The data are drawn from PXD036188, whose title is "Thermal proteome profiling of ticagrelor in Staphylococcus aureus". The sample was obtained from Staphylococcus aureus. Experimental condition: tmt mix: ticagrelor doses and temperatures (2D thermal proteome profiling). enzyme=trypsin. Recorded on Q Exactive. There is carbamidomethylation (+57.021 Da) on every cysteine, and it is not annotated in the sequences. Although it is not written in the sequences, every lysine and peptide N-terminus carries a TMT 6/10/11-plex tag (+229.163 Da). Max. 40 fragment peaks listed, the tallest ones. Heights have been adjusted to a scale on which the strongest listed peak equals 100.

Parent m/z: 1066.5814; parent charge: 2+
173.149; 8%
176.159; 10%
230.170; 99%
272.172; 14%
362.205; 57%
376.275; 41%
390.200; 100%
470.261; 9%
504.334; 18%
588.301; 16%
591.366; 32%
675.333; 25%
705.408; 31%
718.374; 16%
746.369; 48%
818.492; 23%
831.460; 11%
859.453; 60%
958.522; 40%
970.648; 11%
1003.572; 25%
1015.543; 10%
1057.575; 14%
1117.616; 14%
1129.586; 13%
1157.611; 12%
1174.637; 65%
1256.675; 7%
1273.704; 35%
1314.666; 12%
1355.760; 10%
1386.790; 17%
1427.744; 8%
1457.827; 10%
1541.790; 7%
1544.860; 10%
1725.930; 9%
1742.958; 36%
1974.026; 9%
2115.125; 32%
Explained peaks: 376.275 = y1 | 504.334 = y2 | 591.366 = y3 | 705.408 = y4 | 818.492 = y5 | 1003.572 = y7 | 1117.616 = y8 | 1174.637 = y9 | 1273.704 = y10 | 1386.790 = y11 | 1457.827 = y12 | 1544.860 = y13 | 1742.958 = y15 | 390.200 = b1 | 588.301 = b3 | 675.333 = b4 | 746.369 = b5 | 859.453 = b6 | 958.522 = b7 | 1015.543 = b8 | 1129.586 = b9 | 1314.666 = b11 | 1427.744 = b12 | 1541.790 = b13 | 1157.611 = y9-NH3 | 1256.675 = y10-NH3 | 1725.930 = y15-NH3 | 362.205 = a1 | 718.374 = a5 | 831.460 = a6 | 1057.575 = precursor-H2O^2+ | 470.261 = PTSAL internal | 230.170 = tag ion
Proposed peptide: CPTSALVGNGQLNSQK (99%)
Precursor mass error: +1.0 ppm | Bond coverage: 13 of 15 | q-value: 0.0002 | Neutral mass: 2131.148 Da